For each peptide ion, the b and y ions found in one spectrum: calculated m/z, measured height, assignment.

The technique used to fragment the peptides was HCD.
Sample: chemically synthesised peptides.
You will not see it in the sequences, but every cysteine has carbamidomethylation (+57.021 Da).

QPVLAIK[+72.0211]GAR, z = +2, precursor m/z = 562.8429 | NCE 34
175.119 24 y1
226.119 3 b2
246.156 2 y2
303.178 20 y3
308.692 2 y5^2+
325.187 4 b3
344.211 1 y6^2+
400.753 3 y7^2+
503.294 41 y4
616.378 65 y5
687.415 100 y6
800.499 53 y7
899.567 71 y8
950.567 1 b9
996.620 3 y9

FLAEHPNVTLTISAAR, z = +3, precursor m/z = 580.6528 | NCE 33
175.119 50 y1
246.156 6 y2
259.158 2 y5^2+
261.160 23 b2
317.193 17 y3
332.197 5 b3
404.225 93 y4
405.201 6 b7^2+
454.735 2 b8^2+
517.309 57 y5
571.830 8 y11^2+
598.298 22 b5
612.325 2 b11^2+
618.357 100 y6
640.359 13 y12^2+
731.441 46 y7
740.399 32 y14^2+
796.941 12 y15^2+
809.394 11 b7
832.489 29 y8
908.462 20 b8
931.557 11 y9
1009.510 18 b9
1045.600 11 y10
1122.594 9 b10
1142.653 95 y11
1223.642 4 b11

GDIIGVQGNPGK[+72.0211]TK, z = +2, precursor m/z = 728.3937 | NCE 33
147.113 9 y1
173.056 4 b2
248.160 10 y2
286.140 61 b3
399.224 5 b4
448.277 7 y3
451.241 3 y8^2+
456.245 16 b5
500.775 1 y9^2+
505.298 5 y4
529.285 1 y10^2+
555.314 5 b6
585.828 3 y11^2+
602.351 98 y5
655.341 1 b13^2+
683.372 1 b7
716.394 11 y6
740.394 1 b8
773.415 55 y7
901.474 43 y8
1000.542 19 y9
1057.564 100 y10
1170.648 11 y11

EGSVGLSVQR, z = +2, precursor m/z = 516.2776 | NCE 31
175.119 100 y1
187.071 11 b2
274.103 8 b3
303.178 9 y2
402.246 9 y3
423.246 2 y8^2+
489.278 29 y4
543.277 5 b6
602.362 9 y5
659.383 45 y6
758.452 3 y7
845.484 10 y8
857.436 4 b9
902.505 1 y9

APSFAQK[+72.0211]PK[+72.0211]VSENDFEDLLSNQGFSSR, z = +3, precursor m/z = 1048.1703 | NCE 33
175.119 41 y1
262.151 10 y2
349.183 24 y3
403.198 10 b4
474.235 9 b5
496.251 11 y4
553.273 25 y5
602.293 15 b6
681.331 15 y6
795.374 32 y7
802.409 53 b7
882.406 100 y8
899.462 7 b8
995.490 52 y9
1099.578 21 b9
1108.575 26 y10
1198.647 25 b10
1223.601 31 y11
1352.644 12 y12
1499.713 9 y13